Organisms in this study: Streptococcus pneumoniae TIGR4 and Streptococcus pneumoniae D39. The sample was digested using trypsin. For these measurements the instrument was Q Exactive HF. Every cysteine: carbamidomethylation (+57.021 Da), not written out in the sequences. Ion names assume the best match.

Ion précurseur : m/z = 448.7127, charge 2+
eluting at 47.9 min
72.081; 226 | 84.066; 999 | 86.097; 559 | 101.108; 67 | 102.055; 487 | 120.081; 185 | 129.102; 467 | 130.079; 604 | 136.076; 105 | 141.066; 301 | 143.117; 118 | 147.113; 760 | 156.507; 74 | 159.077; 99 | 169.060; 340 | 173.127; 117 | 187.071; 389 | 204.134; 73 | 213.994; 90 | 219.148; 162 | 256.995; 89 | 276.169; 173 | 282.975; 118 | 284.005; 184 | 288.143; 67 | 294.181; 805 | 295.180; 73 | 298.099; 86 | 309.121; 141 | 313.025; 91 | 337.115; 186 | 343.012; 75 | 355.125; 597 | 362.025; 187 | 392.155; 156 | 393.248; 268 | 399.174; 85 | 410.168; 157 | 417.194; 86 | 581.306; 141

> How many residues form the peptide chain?
The peptide is 8 residues long.

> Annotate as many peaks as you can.
147.113 y1 | 294.181 y2 | 393.248 y3 | 581.306 y5 | 187.071 b2 | 129.102 y1-H2O | 276.169 y2-H2O | 169.060 b2-H2O | 298.099 b3-H2O | 355.125 b4-H2O | 102.055 a1 | 159.077 a2 | 72.081 imm. V | 101.108 imm. K | 120.081 imm. F

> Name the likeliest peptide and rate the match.
EGEGMVFK
P(correct): 0.99

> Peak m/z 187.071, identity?
The peak at m/z 187.071 is b2: the first 2 residues (EG), charge 1+.

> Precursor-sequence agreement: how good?
From the calculated m/z, 448.7128, an error of -0.1 ppm follows.

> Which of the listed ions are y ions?
y1, y2, y3 and y5.